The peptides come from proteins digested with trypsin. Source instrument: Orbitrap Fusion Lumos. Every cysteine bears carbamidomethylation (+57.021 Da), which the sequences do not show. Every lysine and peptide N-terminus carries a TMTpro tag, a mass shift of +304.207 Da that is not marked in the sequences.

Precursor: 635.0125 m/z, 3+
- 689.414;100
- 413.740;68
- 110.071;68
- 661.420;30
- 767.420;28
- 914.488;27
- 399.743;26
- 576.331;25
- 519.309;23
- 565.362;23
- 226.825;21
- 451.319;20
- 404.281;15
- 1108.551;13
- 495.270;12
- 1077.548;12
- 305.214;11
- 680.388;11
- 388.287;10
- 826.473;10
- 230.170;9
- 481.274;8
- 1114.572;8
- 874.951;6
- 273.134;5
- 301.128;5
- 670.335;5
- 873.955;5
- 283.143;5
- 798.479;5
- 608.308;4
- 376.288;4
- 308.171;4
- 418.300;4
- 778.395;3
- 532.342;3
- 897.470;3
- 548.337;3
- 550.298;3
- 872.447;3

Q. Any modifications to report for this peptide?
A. Modifications to report: none.

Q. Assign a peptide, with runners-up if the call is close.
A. VDGLHYFSDNK
Reliability: 99%

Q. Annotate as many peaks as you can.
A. immonium H at 110.071, int HY-CO at 273.134, int HY at 301.128, tag ion at 305.214, int GLH at 308.171, a1 at 376.288, b1 at 404.281, b5++ at 413.740, y1 at 451.319, b6++ at 495.270, b2 at 519.309, a3 at 548.337, y2 at 565.362, b3 at 576.331, a4 at 661.420, y3 at 680.388, b4 at 689.414, y4 at 767.420, a5 at 798.479, b5 at 826.473, y5-NH3 at 897.470, y5 at 914.488, y6 at 1077.548

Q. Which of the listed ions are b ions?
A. b1, b2, b3, b4, b5 and b6.

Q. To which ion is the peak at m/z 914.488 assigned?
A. The signal at m/z 914.488 is annotated y5: the last 5 residues (FSDNK), charge 1+.